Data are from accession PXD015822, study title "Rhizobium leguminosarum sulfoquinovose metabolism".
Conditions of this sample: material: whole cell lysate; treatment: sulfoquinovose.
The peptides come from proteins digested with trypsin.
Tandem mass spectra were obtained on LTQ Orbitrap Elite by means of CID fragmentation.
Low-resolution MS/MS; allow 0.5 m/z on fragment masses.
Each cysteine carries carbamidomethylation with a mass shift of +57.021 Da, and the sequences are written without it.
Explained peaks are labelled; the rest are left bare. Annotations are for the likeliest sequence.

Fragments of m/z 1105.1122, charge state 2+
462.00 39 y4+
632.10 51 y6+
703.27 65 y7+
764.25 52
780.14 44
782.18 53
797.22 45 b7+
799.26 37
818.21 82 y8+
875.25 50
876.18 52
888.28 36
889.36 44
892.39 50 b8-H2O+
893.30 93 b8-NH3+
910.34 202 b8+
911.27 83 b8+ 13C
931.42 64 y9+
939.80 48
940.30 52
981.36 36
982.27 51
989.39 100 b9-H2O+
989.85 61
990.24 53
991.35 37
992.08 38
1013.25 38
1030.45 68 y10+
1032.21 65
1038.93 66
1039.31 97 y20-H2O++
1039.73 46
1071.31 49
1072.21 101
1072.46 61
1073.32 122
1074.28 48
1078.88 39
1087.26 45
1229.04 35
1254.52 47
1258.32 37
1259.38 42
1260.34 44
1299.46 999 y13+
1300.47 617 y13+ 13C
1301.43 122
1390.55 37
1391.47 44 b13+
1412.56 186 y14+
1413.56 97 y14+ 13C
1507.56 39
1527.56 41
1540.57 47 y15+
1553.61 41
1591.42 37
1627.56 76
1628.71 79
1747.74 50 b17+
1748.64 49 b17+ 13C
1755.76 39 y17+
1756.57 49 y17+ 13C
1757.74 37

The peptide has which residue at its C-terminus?
R = arginine.

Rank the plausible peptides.
LQLVQSQLPGDVIDAGISVTR
Estimated confidence: very strong